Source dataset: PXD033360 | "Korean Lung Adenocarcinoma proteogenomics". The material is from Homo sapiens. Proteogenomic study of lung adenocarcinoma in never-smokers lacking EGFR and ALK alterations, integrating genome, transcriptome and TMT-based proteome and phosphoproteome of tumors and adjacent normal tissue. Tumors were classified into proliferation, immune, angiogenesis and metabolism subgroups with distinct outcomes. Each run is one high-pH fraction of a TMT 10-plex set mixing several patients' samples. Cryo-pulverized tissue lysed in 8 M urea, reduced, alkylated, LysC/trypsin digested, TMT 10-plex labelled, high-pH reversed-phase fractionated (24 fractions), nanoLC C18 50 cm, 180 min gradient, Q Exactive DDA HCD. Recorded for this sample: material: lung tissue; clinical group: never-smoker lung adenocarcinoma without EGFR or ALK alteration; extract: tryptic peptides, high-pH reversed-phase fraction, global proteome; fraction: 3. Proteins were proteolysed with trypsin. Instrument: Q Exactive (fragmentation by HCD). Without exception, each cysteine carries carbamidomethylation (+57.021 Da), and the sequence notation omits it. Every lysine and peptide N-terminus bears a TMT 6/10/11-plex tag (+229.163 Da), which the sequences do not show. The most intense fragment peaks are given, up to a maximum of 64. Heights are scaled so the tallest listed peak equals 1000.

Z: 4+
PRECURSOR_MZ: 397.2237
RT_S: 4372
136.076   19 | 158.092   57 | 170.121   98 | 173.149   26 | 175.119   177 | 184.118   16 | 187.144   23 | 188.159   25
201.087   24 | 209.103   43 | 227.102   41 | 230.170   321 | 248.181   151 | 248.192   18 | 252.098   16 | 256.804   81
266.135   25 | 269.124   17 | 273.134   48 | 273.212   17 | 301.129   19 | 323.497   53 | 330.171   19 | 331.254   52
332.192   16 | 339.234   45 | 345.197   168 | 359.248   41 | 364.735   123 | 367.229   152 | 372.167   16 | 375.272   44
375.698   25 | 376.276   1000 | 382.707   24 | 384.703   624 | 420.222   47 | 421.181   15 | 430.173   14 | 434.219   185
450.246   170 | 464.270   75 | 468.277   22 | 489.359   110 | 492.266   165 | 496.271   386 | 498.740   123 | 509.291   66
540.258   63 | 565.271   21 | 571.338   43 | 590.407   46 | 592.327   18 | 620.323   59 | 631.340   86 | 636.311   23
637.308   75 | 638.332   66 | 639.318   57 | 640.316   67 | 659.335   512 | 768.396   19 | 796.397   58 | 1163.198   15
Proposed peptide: HEYHAETIK
Estimated confidence: 99%
Chemical formula: C66[13C]8H114N16[15N]2O20 | Monoisotopic mass: 1584.8666 Da | Error: -0.6 ppm | Bonds covered: 8 of 8
Marked peaks: y1+ (376.276), b3+ (659.335), b2+ (496.271), whole tag (230.170), b5++ (434.219), b1+ (367.229), b6++ (498.740), y2+ (489.359), a3+ (631.340), b7-H2O++ (540.258), b4+ (796.397), int. YH-CO (273.134), y3+ (590.407), a1+ (339.234), int. HA (209.103), y1-NH3+ (359.248), b4+++ (266.135), int. AE (201.087), a2+ (468.277), int. YH (301.129), Imm-Y (136.076), a4+ (768.396), b3++ (330.171), int. YHA (372.167), b1++ (184.118), int. EYH (430.173)